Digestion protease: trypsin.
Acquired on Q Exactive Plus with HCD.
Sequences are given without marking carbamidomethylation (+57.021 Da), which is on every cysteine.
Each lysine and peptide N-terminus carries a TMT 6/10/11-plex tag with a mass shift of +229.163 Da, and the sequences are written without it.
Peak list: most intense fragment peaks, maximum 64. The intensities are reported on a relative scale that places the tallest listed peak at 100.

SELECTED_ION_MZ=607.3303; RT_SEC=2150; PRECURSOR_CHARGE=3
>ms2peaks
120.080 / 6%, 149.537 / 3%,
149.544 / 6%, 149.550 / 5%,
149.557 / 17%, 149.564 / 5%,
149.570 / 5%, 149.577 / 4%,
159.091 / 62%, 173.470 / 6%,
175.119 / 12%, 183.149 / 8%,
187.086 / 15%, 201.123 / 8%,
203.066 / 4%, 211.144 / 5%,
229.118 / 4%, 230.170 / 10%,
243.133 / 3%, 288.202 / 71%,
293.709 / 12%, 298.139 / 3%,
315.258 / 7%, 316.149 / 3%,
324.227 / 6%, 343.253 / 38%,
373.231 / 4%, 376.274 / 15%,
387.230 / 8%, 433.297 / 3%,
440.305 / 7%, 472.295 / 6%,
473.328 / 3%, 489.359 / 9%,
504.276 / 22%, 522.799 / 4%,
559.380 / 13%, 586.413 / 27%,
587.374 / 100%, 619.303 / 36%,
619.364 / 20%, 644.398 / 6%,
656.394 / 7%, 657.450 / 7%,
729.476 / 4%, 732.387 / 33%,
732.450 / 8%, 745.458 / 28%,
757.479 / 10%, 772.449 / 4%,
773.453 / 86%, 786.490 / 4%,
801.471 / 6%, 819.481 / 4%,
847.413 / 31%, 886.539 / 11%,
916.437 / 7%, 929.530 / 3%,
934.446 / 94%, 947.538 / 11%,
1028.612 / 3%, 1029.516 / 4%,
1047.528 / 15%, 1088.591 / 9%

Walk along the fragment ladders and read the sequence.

Precursor (3+) at m/z 607.3303: neutral mass 1818.969 Da.

Reading the y ions from the C-terminus, with water plus a proton (19.018) as the start:
y1 175.119: +156.101 = R
y2 288.202: +113.083 = L/I
y4 504.276: +216.074 = maybe D + T, or E + S; order not shown
y5 619.303: +115.027 = D
y6 732.387: +113.084 = L/I
y7 847.413: +115.026 = D
y8 934.446: +87.033 = S
y9 1047.528: +113.082 = L/I
Subtract the last y ion from the whole peptide (MH+): 772.45 = an unresolved gap

b series read N-terminus first; origin at a proton (1.007):
b1 343.253: +342.246 = L/I with the terminal +229.16
b2 440.305: +97.052 = P
b3 587.374: +147.069 = F
b4 773.453: +186.079 = W
b5 886.539: +113.086 = L/I
b7 1088.591: +202.052 = maybe D + S; order not shown

These steps get as far as LPFWLSDLD[216.074 Da]LR, leaving the gaps open. Mass does not tell L from I, so L stands for either.

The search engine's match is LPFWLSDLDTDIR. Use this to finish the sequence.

The gap of 216.074 is TD, calculated 216.075.
Peptide mass: 1818.972 Da (calculated).

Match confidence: 99%
Peak annotations:
mz,ion
175.119,y1
288.202,y2
504.276,y4
619.303,y5
732.387,y6
847.413,y7
934.446,y8
1047.528,y9
343.253,b1
440.305,b2
587.374,b3
773.453,b4
886.539,b5
1088.591,b7
916.437,y8-18
1029.516,y9-18
315.258,a1
559.380,a3
745.458,a4
201.123,int LS
203.066,int SD
229.118,int DL
298.139,int LSD-18
316.149,int LSD
120.080,imm. F
159.091,imm. W
230.170,cleaved tag